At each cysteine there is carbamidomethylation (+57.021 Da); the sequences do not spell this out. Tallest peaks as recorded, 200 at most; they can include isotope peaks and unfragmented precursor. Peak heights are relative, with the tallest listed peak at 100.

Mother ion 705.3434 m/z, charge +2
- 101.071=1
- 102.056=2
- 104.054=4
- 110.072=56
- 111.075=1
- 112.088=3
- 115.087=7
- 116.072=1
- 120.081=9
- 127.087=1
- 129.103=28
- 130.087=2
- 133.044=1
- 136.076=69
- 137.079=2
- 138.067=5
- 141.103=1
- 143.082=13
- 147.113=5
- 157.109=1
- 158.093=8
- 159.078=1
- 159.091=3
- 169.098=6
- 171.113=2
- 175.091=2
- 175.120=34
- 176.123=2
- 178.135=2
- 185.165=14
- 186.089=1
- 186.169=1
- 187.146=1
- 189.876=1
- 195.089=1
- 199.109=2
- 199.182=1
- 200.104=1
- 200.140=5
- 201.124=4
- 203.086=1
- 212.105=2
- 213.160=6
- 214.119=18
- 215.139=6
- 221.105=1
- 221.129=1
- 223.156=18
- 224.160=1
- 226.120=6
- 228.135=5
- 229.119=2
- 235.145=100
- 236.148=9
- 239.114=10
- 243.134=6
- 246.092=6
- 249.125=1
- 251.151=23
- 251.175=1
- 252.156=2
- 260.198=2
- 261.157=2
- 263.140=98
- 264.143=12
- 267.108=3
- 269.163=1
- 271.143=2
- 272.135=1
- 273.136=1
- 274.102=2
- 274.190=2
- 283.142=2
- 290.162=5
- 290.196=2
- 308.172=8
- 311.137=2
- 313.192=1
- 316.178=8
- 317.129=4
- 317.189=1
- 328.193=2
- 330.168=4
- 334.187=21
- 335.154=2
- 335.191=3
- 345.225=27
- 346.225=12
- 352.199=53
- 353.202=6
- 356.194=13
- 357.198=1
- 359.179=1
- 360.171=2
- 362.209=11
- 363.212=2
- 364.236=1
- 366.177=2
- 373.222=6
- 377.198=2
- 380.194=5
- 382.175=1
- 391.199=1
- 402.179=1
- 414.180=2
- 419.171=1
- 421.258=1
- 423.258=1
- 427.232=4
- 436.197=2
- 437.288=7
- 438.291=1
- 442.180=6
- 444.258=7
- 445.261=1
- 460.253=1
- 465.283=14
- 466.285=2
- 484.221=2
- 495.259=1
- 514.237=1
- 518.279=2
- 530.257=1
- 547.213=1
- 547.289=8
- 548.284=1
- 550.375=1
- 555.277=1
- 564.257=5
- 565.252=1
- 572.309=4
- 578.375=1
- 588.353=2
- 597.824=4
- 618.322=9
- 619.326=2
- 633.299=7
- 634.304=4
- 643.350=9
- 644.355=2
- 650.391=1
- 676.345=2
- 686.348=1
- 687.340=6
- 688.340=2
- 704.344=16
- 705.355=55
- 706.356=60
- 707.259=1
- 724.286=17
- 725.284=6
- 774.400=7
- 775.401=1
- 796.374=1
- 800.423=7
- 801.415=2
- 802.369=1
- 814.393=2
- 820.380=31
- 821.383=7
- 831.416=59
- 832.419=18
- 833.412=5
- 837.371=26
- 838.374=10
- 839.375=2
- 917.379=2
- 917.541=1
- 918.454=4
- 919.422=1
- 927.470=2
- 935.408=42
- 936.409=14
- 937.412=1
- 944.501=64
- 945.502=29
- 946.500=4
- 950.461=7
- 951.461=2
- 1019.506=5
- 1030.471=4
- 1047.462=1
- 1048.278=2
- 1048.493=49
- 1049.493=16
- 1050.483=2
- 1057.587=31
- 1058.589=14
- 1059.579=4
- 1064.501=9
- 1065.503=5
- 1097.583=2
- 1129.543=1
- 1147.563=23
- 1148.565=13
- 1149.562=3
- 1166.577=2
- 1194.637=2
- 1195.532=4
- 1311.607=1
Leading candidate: VYVLDDSASDAVR (prob. 0.90)
Elemental formula: C60H96N16O23; Monoisotopic mass: 1408.6834 Da; Precursor error: -7.9 ppm; Share of listed intensity explained: 43%; Cleavages seen: 10 of 12; Source protein: Glycosyltransferase 2-like domain-containing protein (NCU08226, Q7S3L7); Organism: Neurospora crassa; Neutral mass: 1408.672 Da; Order not shown by the fragments: V1-Y2, D6-S7
Assigned peaks:
mz,ion
175.12,y1
274.19,y2
345.23,y3
460.25,y4
547.29,y5
618.32,y6
820.38,y8
935.41,y9
1048.49,y10
1147.56,y11
263.14,b2
362.21,b3
950.46,b9
157.11,y1-H2O
158.09,y1-NH3
530.26,y5-NH3
802.37,y8-H2O
402.18,y8-NH3++
1030.47,y10-H2O
1129.54,y11-H2O
572.31,b5-H2O
687.34,b6-H2O
1047.46,b10-H2O
235.15,a2
705.36,parent++
159.08,internal SA
171.11,internal AV
185.17,internal VL-CO
201.12,internal LD-CO
213.16,internal VL
229.12,internal LD
274.10,internal DSA
112.09,imm(R-NH3)
136.08,imm(Y)
137.08,imm(Y) isotope
176.12,y1 isotope
186.17,internal VL-CO isotope
236.15,a2 isotope
264.14,b2 isotope
346.23,y3 isotope
363.21,b3 isotope
619.33,y6 isotope
688.34,b6-H2O isotope
821.38,y8 isotope
936.41,y9 isotope
937.41,y9 2nd isotope
951.46,b9 isotope
1049.49,y10 isotope
1148.57,y11 isotope
1149.56,y11 2nd isotope

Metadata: Source organism: Neurospora crassa. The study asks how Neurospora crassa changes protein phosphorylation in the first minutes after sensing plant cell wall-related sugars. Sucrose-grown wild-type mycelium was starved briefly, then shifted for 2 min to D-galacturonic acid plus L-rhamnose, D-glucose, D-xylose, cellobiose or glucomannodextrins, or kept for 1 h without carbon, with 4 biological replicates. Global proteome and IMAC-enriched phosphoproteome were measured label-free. The sample: strain: FGSC 2489; genotype: wild type; medium: Vogel's salts, pre-grown on 2% sucrose; treatment: D-xylose; dose: 2 mM; time: 2 minute. Proteolysis was carried out with trypsin. The measurements were made on Q Exactive.